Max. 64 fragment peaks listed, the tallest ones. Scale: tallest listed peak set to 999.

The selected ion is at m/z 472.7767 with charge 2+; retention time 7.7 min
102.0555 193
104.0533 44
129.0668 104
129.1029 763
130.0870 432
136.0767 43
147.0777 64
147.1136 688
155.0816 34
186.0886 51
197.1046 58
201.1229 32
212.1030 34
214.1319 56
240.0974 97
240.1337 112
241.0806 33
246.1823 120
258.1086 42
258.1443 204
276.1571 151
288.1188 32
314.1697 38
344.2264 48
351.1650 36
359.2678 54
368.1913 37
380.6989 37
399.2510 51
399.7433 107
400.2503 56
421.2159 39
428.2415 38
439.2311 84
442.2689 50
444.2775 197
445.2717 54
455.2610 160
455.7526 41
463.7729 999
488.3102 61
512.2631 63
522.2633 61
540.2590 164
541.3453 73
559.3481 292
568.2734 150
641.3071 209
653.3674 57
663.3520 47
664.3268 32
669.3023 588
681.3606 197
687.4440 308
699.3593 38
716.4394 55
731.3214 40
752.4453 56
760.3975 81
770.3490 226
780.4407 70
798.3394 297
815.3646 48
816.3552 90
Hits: {"EQKAELVK": 0.99}
Modifications: none
Elemental formula: C41H73N11O14
Monoisotopic mass: 943.5338 Da
Precursor mass error: +5.3 ppm
Precursor neutral mass: 943.539 Da
Order not fixed by the main ion series: E1-Q2
Assignments: 147.1136 (y_1); 246.1823 (y_2); 359.2678 (y_3); 488.3102 (y_4); 559.3481 (y_5); 687.4440 (y_6); 344.2264 (y_6++); 258.1086 (b_2); 129.1029 (y_1-H2O); 130.0870 (y_1-NH3); 399.2510 (y_7-H2O++); 399.7433 (y_7-NH3++); 240.0974 (b_2-H2O); 241.0806 (b_2-NH3); 368.1913 (b_3-H2O); 439.2311 (b_4-H2O); 568.2734 (b_5-H2O); 681.3606 (b_6-H2O); 102.0555 (a_1); 463.7729 (precursor-H2O++); 442.2689 (internal-KAEL)

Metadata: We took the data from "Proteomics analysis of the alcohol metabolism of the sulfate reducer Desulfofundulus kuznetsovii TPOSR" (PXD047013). The sample derives from Desulfofundulus sp. TPOSR. Proteins were subjected to digestion with trypsin. The measurements used Orbitrap Exploris 480 as the mass spectrometer and HCD for fragmentation.